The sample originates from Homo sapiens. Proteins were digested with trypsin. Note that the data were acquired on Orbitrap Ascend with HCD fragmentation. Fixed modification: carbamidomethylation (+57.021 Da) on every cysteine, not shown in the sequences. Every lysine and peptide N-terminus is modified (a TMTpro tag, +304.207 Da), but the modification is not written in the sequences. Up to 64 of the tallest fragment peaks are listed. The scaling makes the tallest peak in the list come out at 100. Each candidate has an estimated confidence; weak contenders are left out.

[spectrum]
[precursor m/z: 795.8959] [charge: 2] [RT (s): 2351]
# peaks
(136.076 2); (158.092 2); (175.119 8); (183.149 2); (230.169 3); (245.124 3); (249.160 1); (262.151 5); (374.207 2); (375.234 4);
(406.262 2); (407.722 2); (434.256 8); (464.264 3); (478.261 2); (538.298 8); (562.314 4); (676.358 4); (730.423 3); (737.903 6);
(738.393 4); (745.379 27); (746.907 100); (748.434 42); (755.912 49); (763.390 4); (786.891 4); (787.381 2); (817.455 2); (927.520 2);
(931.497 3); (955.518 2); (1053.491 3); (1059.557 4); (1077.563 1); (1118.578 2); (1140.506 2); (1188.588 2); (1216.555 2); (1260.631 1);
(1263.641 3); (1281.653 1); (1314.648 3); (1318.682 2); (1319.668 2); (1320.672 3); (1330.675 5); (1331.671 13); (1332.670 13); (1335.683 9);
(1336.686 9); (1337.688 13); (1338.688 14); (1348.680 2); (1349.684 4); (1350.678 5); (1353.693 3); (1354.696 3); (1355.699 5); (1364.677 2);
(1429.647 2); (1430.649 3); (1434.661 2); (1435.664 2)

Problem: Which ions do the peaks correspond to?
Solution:
mz,ion
746.907,p-98^2
748.434,y6
745.379,b4-98
175.119,y1
434.256,b1
538.298,y4
262.151,y2
375.234,y3
786.891,p-18^2
676.358,b3
562.314,b2
1059.557,y9-98
245.124,y2-17
931.497,y8-98
730.423,y6-18
1053.491,b6
955.518,b6-98
374.207,PIY internal
817.455,y7-98
406.262,a1
787.381,p-17^2
1118.578,b7-98
136.076,imm Y
158.092,y1-17
1140.506,y9-17
1216.555,b7

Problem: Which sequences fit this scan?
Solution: EQNS[+79.9663]PIYISR
P(correct): 0.99

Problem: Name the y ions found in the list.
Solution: y1, y2, y3, y4 and y6.

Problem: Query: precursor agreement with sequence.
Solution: Against the calculated m/z of 795.8960, the error is -0.2 ppm.

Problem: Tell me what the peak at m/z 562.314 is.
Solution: At m/z 562.314 the ion is b2, which denotes the first 2 residues (EQ), charge 1+.

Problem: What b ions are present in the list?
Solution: b1, b2, b3, b6 and b7.